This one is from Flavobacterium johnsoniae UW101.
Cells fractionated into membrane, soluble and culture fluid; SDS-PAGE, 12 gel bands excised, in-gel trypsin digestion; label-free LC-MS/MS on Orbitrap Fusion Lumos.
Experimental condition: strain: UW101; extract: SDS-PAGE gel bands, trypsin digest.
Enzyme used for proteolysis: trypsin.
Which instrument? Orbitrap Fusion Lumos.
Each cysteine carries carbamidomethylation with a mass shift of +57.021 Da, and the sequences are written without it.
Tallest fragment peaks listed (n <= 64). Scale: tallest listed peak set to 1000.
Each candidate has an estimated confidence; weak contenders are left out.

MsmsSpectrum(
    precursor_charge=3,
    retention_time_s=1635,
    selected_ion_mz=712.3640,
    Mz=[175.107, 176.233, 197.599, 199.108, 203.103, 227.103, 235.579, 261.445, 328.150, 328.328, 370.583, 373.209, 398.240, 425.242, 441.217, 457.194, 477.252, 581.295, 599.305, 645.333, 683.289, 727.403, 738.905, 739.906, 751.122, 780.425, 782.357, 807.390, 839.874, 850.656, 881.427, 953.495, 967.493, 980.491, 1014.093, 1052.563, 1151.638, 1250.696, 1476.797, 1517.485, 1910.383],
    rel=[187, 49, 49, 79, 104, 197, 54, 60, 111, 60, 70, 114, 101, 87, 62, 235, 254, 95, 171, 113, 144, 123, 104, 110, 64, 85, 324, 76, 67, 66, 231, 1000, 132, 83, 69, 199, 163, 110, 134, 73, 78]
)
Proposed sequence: TTPETEPEVVVPEKPEPEK - 0.99
PTMs: none; Molecular formula: C94H151N21O35; Calculated mass: 2134.0681 Da; Precursor error: +0.9 ppm; Intensity explained: 63%; Cleavages seen: 9 of 18; Protein's organism: Flavobacterium johnsoniae; Observed mass: 2134.070 Da; Order not shown by the fragments: P3-E6, P7-E8, P12-E13, P15-E16, P17-K19
Interpreted peaks:
953.495 y8
477.252 y8 2+
457.194 int. PETE
1052.563 y9
227.103 int. PE
175.107 a2
599.305 y5
1151.638 y10
683.289 int. PETEPE
1476.797 y13
727.403 y6
373.209 y3
328.150 int. TPE
1250.696 y11
203.103 b2
738.905 y13 2+
581.295 y5-H2O
425.242 int. PEVV
199.108 int. TP